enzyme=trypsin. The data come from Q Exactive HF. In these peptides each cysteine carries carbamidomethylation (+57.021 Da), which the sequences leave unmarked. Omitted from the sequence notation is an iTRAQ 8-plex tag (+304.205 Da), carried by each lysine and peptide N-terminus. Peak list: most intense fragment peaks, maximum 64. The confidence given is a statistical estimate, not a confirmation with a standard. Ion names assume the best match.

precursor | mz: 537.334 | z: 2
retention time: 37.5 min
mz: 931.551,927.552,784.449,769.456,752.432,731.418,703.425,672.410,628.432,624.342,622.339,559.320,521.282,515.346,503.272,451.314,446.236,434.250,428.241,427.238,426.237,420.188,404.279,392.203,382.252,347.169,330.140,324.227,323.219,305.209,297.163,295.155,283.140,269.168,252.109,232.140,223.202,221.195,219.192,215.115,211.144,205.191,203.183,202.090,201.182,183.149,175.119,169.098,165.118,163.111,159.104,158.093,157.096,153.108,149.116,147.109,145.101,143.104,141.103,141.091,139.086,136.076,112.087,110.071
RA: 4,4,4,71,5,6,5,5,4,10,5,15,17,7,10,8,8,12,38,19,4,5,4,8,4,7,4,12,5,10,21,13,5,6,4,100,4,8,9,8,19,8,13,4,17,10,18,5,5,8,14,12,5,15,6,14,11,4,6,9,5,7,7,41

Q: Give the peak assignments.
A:
mz,ion
112.087,imm(R-NH3)
158.093,y1-NH3+
175.119,y1+
215.115,y2-NH3+
232.140,y2+
330.140,y3-NH3+
347.169,y3+
446.236,y4+
515.346,b2+
559.320,y5+
628.432,b3+
672.410,y6+

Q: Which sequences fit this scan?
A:
1) PLLVDGR (prob. 0.99)

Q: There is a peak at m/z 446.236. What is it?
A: The peak at m/z 446.236 is the ion y4+, which here means the last 4 residues (VDGR), charge 1+.

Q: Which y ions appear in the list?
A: y1, y2, y3, y4, y5 and y6.

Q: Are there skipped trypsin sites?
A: Zero.